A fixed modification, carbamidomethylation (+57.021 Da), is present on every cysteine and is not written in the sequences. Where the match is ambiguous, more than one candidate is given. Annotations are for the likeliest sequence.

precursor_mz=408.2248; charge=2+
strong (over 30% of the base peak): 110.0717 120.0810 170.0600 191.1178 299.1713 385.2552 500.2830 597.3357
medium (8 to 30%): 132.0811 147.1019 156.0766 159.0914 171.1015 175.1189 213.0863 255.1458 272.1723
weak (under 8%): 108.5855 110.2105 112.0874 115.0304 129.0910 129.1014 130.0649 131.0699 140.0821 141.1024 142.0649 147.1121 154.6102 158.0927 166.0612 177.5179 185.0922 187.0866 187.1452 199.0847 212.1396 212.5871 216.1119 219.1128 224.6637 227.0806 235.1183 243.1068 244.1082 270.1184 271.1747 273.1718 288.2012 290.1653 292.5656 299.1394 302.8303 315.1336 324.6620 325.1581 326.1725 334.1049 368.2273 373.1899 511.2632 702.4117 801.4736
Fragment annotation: [(112.0874, "immonium R-NH3"), (120.0810, "immonium F"), (158.0927, "y1-NH3+"), (175.1189, "y1+"), (185.0922, "PD-CO internal"), (191.1178, "a2+"), (213.0863, "PD internal"), (219.1128, "b2+"), (255.1458, "y2-NH3+"), (272.1723, "y2+"), (290.1653, "y5-H2O++"), (299.1713, "y5++"), (326.1725, "PDL internal"), (368.2273, "y3-NH3+"), (385.2552, "y3+"), (500.2830, "y4+"), (597.3357, "y5+")]
Best hit: AFPDLPR
Match confidence: 0.99
Modifications: none
Explained intensity: 63%
Protein: Uncharacterized protein (CHLRE_05g243801v5, A0A2K3DSB2)
Species: Chlamydomonas reinhardtii

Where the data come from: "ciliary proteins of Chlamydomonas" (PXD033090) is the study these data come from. Origin (species): Chlamydomonas reinhardtii. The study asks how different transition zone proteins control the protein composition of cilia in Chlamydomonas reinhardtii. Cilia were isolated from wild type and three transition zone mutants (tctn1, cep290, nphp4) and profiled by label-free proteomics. The sample: strain: 21gr (CC-1690, mt+); genotype: wild type; material: cilia. Cleavage enzyme: trypsin. Run on Q Exactive HF, fragmented with HCD.